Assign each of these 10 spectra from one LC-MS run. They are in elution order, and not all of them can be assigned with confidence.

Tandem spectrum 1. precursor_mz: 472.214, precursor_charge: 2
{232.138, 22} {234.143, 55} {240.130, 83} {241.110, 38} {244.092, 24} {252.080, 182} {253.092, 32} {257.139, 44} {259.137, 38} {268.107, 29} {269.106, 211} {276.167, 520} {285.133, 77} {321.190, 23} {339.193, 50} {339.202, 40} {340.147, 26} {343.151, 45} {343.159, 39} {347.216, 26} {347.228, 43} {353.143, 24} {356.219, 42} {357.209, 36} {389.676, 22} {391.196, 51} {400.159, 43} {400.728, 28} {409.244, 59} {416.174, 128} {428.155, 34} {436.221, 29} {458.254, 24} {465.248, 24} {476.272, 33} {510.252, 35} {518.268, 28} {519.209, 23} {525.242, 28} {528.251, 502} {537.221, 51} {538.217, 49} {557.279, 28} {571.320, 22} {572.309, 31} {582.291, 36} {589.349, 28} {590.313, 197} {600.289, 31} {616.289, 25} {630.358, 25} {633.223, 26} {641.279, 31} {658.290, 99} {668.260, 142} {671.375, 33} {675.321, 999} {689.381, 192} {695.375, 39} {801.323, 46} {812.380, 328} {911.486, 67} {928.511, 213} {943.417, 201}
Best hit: MHFHDTR
Estimated probability: 99%
Bonds covered: 5 of 6 | Species: Caulobacter vibrioides
Fragment matches:
- 241.110: a2
- 253.092: internal HD
- 257.139: internal HF-CO
- 259.137: y2-NH3
- 269.106: b2
- 276.167: y2
- 285.133: internal HF
- 391.196: y3
- 400.159: internal FHD
- 416.174: b3
- 528.251: y4
- 537.221: internal HFHD
- 658.290: y5-NH3
- 668.260: b5
- 675.321: y5
- 812.380: y6
- 943.417: precursor

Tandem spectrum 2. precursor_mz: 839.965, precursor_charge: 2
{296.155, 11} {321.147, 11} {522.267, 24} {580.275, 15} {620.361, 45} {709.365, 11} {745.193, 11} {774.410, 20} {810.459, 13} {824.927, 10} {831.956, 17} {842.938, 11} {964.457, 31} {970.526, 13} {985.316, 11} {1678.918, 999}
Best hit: GLPGDLRPVGGGVSELR
Estimated probability: 60%
Fragment matches:
- 620.361: y12^2
- 774.410: y8
- 970.526: y10
- 1678.918: precursor

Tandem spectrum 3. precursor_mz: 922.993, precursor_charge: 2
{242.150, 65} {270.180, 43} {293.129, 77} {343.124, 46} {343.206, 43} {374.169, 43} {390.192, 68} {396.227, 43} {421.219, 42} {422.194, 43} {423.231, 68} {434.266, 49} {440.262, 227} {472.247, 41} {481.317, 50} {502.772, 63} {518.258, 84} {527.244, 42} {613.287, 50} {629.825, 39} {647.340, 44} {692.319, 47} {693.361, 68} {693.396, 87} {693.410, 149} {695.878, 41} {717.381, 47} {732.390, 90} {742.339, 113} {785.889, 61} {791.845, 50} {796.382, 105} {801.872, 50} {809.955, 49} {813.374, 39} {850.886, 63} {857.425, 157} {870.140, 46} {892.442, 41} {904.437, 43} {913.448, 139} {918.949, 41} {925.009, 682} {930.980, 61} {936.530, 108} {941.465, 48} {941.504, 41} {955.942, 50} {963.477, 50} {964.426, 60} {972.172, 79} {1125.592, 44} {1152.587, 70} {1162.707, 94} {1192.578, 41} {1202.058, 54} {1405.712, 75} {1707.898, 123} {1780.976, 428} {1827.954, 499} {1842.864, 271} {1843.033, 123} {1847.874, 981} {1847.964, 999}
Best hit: HNGGM(ox)GLLLSGVPGVPPAR
Estimated probability: 90%
Bonds covered: 7 of 18 | Species: Caulobacter vibrioides
Fragment matches:
- 343.206: y3
- 423.231: y4-NH3
- 440.262: y4
- 518.258: b11-H2O^2
- 693.410: y7
- 796.382: b8
- 892.442: b9-NH3
- 936.530: y10
- 1152.587: b12
- 1162.707: y12
- 1405.712: b15
- 1707.898: y18

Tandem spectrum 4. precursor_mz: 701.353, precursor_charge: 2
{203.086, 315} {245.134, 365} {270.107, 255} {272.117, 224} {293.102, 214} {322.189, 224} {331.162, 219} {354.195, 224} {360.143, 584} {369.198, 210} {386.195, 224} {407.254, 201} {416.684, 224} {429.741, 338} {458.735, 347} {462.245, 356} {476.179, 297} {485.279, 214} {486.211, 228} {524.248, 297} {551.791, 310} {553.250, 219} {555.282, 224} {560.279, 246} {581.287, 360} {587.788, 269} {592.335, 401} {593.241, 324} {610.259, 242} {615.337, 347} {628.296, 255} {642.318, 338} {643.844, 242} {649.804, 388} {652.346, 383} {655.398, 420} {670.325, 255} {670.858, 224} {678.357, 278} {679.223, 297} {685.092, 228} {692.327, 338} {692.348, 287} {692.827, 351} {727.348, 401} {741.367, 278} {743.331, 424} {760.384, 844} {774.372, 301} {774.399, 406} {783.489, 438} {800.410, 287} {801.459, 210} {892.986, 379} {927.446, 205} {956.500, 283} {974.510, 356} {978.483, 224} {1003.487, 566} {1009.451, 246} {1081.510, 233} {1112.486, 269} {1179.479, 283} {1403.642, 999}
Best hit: LGLDGWVEQEAGK
Estimated probability: 90%
Bonds covered: 3 of 12 | Species: Caulobacter vibrioides
Fragment matches:
- 331.162: y6^2
- 642.318: b6
- 692.348: precursor-H2O^2
- 692.827: precursor-NH3^2
- 760.384: y7
- 1003.487: y9

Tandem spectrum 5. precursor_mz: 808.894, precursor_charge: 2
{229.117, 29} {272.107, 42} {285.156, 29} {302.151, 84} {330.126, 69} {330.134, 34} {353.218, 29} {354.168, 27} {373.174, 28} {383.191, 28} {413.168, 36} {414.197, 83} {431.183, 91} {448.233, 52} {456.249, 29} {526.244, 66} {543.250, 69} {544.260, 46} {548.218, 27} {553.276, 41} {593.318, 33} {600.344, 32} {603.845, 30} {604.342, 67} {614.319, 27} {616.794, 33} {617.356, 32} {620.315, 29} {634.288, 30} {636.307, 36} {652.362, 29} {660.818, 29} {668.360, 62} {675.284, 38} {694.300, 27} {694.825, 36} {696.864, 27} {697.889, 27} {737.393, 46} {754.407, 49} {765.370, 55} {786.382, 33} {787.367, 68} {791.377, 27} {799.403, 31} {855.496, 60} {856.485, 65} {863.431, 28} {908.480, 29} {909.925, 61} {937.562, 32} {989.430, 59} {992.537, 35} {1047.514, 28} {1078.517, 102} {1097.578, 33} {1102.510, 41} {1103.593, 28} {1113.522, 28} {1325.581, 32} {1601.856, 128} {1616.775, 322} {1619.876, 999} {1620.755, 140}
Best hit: VMAVNLDSLMHC(cam)AR
Estimated probability: 90%
Bonds covered: 5 of 13 | Species: Caulobacter vibrioides
Fragment matches:
- 302.151: b3
- 543.250: y4
- 787.367: y6
- 989.430: y8
- 1102.510: y9
- 1616.775: precursor

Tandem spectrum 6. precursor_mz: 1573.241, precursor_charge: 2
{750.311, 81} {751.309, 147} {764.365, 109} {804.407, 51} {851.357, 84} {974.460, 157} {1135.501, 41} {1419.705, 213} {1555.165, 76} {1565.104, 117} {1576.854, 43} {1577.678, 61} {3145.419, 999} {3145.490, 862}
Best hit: FDPFGDATVGQTGAFTPAYNNLGTNNAQTR
Estimated probability: 60%
Fragment matches:
- 750.311: b7
- 804.407: y7
- 851.357: b8
- 1135.501: b11

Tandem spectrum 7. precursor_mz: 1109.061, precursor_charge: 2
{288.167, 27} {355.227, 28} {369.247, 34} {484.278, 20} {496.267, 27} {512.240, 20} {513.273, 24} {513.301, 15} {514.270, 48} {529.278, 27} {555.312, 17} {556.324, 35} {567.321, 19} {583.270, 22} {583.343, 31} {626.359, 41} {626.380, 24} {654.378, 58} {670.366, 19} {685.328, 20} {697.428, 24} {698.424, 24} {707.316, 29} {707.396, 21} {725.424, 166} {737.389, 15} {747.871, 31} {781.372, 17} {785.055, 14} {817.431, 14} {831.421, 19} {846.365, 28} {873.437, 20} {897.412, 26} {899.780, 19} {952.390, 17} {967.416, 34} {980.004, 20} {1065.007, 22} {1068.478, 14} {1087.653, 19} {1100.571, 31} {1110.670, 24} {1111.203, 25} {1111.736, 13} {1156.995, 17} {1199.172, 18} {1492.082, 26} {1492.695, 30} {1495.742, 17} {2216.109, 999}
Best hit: AADALALVPDLVTADHDPAADR
Estimated probability: 90%
Bonds covered: 7 of 21 | Species: Caulobacter vibrioides
Fragment matches:
- 512.240: y5-NH3
- 513.273: b6
- 529.278: y5
- 626.359: b7
- 697.428: a8
- 725.424: b8
- 781.372: y7
- 967.416: y9
- 1068.478: y10
- 1100.571: precursor-NH3^2
- 1492.695: y14

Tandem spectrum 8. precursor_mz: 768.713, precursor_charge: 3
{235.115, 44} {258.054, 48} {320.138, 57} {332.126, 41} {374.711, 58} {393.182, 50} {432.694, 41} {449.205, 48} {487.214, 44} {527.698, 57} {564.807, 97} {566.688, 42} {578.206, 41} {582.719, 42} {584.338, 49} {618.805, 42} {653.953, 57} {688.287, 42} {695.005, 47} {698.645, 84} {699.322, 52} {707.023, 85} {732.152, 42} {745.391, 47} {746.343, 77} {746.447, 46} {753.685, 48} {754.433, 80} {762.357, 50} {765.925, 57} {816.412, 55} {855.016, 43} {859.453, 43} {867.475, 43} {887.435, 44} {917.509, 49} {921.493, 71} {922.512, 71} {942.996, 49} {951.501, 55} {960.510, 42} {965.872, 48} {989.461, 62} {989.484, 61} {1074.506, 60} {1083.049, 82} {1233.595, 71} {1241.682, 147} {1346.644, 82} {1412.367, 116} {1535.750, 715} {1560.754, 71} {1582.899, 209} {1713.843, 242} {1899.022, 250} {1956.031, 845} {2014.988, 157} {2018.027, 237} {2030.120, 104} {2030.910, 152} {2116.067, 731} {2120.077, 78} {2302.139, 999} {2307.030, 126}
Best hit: GMC(cam)GGQMIDLLGVRDDLGAVAR
Estimated probability: 90%
Bonds covered: 8 of 21 | Species: Caulobacter vibrioides
Fragment matches:
- 564.807: y11^2
- 816.412: y8
- 921.493: y17^2
- 1241.682: y12
- 1582.899: y15
- 1899.022: y18
- 1956.031: y19
- 2116.067: y20

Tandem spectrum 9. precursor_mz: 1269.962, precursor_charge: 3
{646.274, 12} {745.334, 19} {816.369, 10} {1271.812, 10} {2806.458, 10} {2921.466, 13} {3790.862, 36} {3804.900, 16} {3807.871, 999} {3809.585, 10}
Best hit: TGETQEVAADGVFIAIGHAPSSELFAGQLETGSGGYLK
Estimated probability: 60%
Fragment matches:
- 646.274: b6
- 745.334: b7
- 816.369: b8
- 2806.458: y28
- 2921.466: y29
- 3807.871: precursor

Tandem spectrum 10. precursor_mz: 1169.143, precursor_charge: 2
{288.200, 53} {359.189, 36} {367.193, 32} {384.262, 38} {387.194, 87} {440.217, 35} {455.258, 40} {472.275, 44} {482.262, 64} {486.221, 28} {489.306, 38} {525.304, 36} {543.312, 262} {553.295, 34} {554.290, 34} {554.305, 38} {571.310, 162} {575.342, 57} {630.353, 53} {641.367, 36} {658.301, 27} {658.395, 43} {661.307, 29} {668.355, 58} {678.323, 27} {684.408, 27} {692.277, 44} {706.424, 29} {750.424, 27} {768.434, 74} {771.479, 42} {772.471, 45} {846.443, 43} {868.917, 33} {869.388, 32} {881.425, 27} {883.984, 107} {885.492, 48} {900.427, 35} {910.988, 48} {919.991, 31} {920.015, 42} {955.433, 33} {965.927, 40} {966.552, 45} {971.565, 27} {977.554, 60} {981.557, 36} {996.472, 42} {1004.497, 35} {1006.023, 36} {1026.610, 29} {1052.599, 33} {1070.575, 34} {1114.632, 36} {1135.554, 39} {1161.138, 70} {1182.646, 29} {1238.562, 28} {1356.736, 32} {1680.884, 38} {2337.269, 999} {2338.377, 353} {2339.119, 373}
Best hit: GLSELAPVTIAEADQALIQEIR
Estimated probability: 90%
Bonds covered: 8 of 21 | Species: Caulobacter vibrioides
Fragment matches:
- 288.200: y2
- 387.194: b4
- 482.262: b5-H2O
- 543.312: a6
- 553.295: b6-H2O
- 571.310: b6
- 641.367: y5-NH3
- 658.395: y5
- 668.355: b7
- 771.479: y6
- 883.984: y16^2
- 910.988: y17-NH3^2
- 981.557: b10
- 1052.599: b11
- 1356.736: y12
- 2337.269: precursor

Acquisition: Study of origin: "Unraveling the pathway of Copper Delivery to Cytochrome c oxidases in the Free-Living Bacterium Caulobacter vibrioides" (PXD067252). Taxon: Caulobacter vibrioides NA1000. Conditions of this sample: strain: NA1000; material: whole cells. For digestion, trypsin was used. Acquisition instrument: timsTOF Pro.